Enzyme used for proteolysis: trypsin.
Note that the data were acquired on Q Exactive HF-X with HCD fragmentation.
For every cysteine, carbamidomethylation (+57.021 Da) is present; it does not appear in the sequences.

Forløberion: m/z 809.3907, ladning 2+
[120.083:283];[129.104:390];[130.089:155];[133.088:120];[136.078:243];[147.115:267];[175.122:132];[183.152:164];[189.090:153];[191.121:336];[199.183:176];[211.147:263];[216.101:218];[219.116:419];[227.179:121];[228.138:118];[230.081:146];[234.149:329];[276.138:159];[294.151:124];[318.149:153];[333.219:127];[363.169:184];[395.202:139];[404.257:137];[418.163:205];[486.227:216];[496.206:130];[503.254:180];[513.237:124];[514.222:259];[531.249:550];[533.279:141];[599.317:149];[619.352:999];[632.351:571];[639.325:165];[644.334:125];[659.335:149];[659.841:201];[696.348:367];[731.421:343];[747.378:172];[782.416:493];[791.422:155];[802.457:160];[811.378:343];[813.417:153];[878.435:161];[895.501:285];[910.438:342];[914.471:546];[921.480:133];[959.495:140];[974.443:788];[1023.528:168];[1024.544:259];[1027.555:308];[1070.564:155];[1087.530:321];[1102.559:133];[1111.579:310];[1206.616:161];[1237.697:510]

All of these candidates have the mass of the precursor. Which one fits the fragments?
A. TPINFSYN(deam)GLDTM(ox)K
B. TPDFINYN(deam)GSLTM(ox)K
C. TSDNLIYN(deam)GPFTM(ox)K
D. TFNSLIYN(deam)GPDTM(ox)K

C

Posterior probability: 0.99
Annotated peaks:
- imm(F), 120.083
- y1-H2O, 129.104
- y1-NH3, 130.089
- imm(Y), 136.078
- y1, 147.115
- b2, 189.090
- y2, 294.151
- y3, 395.202
- b4, 418.163
- a5, 503.254
- b5-H2O, 513.237
- b5-NH3, 514.222
- b5, 531.249
- y6-CH4SO, 632.351
- y5, 639.325
- b6, 644.334
- y6, 696.348
- y7-CH4SO, 747.378
- y7, 811.378
- y8-CH4SO, 910.438
- y8, 974.443
- y9-CH4SO, 1023.528
- y9, 1087.530